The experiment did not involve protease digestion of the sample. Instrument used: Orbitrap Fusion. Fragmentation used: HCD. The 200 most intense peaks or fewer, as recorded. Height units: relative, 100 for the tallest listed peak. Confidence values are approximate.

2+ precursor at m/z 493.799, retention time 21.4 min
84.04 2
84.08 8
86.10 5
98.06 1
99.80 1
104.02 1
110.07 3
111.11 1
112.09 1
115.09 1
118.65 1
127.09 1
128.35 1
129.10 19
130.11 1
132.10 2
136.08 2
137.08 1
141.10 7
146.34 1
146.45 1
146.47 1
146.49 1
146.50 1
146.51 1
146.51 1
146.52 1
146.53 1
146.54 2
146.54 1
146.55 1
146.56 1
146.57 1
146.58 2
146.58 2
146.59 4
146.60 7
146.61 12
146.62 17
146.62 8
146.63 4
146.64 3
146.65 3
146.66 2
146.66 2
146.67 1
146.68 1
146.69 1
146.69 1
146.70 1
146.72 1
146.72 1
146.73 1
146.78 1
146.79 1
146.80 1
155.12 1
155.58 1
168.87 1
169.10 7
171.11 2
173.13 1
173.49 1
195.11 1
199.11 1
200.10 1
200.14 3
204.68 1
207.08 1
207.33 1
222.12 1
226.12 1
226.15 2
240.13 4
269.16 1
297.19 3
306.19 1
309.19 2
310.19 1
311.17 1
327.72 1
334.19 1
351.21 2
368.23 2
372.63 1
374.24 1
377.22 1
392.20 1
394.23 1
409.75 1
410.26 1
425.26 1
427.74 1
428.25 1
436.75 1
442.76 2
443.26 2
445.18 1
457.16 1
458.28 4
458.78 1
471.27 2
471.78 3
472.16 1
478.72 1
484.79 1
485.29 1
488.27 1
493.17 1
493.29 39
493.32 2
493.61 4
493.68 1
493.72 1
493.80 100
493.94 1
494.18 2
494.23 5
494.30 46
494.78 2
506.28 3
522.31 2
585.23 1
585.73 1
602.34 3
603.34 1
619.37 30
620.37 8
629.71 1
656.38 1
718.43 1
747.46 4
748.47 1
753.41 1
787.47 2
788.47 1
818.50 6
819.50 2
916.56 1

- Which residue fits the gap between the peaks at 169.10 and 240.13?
  The spacing of 71.03 matches alanine (A), whose residue mass is 71.04.

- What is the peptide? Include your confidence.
  APAKPPRHL (very strong)

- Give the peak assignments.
  84.08 [immonium K-NH3] | 86.10 [immonium L/I] | 110.07 [immonium H] | 112.09 [immonium R-NH3] | 132.10 [y1] | 141.10 [a2] | 169.10 [b2] | 222.12 [b3-H2O] | 240.13 [b3] | 269.16 [y2] | 297.19 [int PAK] | 310.19 [y5(2+)] | 351.21 [int PPR] | 368.23 [b4] | 374.24 [y6(2+)] | 409.75 [y7(2+)] | 410.26 [y7(2+) isotope] | 425.26 [y3] | 458.28 [y8(2+)] | 458.78 [y8(2+) isotope] | 484.79 [prec-H2O(2+)] | 485.29 [prec-H2O(2+) isotope] | 488.27 [int PPRH] | 493.80 [prec(2+)] | 522.31 [y4] | 602.34 [y5-NH3] | 603.34 [y5-NH3 isotope] | 619.37 [y5] | 620.37 [y5 isotope] | 718.43 [b7] | 747.46 [y6] | 748.47 [y6 isotope] | 818.50 [y7] | 819.50 [y7 isotope]

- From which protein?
  WD repeat-containing protein 44 (WDR44, Q5JSH3), residues 210 to 218.

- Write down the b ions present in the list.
  b2, b3, b4 and b7.